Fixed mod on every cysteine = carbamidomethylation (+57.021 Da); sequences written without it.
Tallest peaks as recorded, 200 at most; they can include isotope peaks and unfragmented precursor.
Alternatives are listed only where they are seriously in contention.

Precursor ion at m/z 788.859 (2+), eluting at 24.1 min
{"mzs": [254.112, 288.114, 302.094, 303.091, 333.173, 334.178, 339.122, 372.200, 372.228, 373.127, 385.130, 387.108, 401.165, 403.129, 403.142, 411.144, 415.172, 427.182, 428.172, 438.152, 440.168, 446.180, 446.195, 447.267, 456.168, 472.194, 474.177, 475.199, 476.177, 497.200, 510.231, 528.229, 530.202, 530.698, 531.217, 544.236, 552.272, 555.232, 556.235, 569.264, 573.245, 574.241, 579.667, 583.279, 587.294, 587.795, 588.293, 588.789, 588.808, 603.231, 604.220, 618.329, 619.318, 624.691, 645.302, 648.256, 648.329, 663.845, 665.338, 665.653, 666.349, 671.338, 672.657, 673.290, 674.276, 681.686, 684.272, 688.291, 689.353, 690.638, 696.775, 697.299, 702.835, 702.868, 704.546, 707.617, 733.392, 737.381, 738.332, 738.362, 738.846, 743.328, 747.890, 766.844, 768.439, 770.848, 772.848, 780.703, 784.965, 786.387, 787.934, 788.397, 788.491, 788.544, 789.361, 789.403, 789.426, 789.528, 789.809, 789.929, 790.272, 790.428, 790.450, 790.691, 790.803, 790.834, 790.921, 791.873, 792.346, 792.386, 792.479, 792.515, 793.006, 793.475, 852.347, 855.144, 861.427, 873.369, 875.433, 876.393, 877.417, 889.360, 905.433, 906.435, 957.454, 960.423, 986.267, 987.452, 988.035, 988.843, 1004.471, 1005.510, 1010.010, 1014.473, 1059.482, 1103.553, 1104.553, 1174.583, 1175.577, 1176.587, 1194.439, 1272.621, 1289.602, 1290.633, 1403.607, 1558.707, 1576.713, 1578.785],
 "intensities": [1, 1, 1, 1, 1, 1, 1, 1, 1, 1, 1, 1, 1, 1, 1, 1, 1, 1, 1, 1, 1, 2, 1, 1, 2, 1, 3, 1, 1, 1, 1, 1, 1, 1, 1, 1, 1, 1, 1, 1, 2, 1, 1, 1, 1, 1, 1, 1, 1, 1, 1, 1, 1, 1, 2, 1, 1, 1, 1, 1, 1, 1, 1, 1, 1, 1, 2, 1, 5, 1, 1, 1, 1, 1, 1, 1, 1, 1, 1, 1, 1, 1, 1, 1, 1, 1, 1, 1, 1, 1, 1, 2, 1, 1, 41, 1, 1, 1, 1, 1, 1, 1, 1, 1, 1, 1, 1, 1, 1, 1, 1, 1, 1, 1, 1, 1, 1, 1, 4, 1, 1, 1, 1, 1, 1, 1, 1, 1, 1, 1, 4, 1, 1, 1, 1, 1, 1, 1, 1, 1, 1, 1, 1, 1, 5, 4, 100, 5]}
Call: TADDAVEWAERGEK
Conf.: 0.90
Explained intensity: 55%
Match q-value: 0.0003
Observed mass: 1575.703 Da
Order not fixed by the main ion series: A2-D3, A9-R11, G12-K14
Annotation: 333.173: y3+; 689.353: y6+; 875.433: y7+; 1004.471: y8+; 1103.553: y9+; 552.272: y9++; 1174.583: y10+; 587.795: y10++; 1289.602: y11+; 645.302: y11++; 738.332: y13++; 288.114: b3+; 403.142: b4+; 474.177: b5+; 573.245: b6+; 671.338: y6-H2O+; 987.452: y8-NH3+; 385.130: b4-H2O+; 456.168: b5-H2O+; 555.232: b6-H2O+; 684.272: b7-H2O+; 1576.713: precursor+; 556.235: b6-H2O+ isotope; 588.293: y10++ isotope; 1104.553: y9+ isotope; 1175.577: y10+ isotope; 1176.587: y10+ 2nd isotope

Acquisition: Cleaved with trypsin.